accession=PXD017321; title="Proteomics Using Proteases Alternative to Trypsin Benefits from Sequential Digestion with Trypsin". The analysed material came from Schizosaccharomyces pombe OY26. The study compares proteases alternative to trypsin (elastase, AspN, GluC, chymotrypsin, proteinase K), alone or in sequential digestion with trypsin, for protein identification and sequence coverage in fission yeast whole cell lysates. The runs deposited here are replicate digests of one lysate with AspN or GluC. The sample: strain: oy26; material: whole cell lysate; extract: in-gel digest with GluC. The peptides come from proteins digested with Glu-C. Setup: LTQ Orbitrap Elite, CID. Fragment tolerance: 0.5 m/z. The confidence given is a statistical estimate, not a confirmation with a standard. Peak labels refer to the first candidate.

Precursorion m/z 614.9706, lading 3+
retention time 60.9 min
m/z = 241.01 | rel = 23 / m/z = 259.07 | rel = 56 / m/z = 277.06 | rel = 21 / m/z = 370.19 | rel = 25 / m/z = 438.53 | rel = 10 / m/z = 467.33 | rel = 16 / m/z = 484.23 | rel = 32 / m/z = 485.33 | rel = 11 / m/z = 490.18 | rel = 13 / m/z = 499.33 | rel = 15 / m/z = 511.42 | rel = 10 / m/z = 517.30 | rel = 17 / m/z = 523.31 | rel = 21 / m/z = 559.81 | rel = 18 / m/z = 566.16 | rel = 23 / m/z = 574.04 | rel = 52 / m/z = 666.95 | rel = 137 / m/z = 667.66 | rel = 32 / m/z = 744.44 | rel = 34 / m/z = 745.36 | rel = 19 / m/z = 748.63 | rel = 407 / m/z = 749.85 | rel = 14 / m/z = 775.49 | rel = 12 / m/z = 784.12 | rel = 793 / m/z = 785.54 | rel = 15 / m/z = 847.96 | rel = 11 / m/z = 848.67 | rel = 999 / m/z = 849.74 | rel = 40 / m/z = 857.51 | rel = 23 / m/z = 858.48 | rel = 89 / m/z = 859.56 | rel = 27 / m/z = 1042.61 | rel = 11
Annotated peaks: 574.04 b10(2+), 666.95 b12(2+) +AD, 748.63 b13(2+) +Y, 848.67 b15(2+) +AE, 566.16 b15(3+), 857.51 b7-H2O, 858.48 b7-NH3, 784.12 y14(2+) or b14(2+), 859.56 b7-NH3 13C
Best match: YLRATNRSAIADYAEE [confident, 99%]
Elemental formula: C79H123N23O28 | Monoisotopic mass: 1841.8908 Da | Precursor error: -0.4 ppm | Bond coverage: 4 of 15 | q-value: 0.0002 | From protein: Aconitate hydratase, mitochondrial (SPAC24C9.06c, O13966) | Taxon: Schizosaccharomyces pombe | Stretches of unproven order: Y1-I10, A11-D12, A14-E15